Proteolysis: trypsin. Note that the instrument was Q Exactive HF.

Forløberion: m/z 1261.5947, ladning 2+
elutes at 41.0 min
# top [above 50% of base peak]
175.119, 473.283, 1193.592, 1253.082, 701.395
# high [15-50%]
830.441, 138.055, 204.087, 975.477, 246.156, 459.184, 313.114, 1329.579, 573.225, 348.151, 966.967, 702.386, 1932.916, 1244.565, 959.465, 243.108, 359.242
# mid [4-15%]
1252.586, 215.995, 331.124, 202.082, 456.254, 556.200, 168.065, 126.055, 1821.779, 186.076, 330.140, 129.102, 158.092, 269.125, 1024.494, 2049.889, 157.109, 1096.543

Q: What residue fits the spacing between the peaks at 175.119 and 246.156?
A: The match is alanine (A): gap 71.037, residue mass 71.037.

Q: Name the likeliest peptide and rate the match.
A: (ac)-SSNQNPGNFANRPHEEVENIAR
Probability: 99%
Competing matches: nothing close

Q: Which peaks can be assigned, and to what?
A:
157.11  y1-H2O+
158.09  y1-NH3+
175.12  y1+
202.08  internal SN
243.11  internal NQ
246.16  y2+
269.13  internal NPG
313.11  b3-H2O+
330.14  internal SNQ
331.12  b3+
359.24  y3+
456.25  y4-NH3+
459.18  b4+
473.28  y4+
556.20  b5-NH3+
573.23  b5+
701.40  y6+
830.44  y7+
959.47  y8+
966.97  y17-NH3++
975.48  y17++
1096.54  y9+
1193.59  y10+
1252.59  precursor-H2O++
1253.08  precursor-NH3++
1329.58  b12+
1821.78  b16+
1932.92  y17-NH3+
2049.89  b18+